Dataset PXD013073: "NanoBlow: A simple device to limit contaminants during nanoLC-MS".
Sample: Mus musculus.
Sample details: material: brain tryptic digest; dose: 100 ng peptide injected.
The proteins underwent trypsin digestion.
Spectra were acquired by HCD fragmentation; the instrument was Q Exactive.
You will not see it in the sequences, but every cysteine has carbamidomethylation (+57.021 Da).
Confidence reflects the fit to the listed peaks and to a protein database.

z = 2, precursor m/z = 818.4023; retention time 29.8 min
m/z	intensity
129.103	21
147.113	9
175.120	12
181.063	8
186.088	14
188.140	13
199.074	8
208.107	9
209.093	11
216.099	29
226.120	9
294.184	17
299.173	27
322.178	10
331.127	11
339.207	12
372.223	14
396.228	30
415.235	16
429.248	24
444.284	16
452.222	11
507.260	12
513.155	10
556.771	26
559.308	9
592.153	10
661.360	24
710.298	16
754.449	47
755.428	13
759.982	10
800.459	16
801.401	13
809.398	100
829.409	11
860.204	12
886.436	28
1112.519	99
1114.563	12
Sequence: QPIGQPEGPSSEGPGAK
How sure: 99%
Modifications: none
Error: +0.0 ppm
Intensity explained: 58%
Cleavages seen: 9 of 16
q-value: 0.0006
Species: Mus musculus
Precursor neutral mass: 1634.790 Da
Ion assignments: y1-H2O = 129.10, y1 = 147.11, internal-GQ = 186.09, b2-H2O = 208.11, b2-NH3 = 209.09, b2 = 226.12, internal-IGQ = 299.17, b3-NH3 = 322.18, b3 = 339.21, y4 = 372.22, b4 = 396.23, y5 = 429.25, b5-NH3 = 507.26, y12(2+) = 556.77, parent-H2O(2+) = 809.40, y9 = 829.41, y10 = 886.44, y12 = 1112.52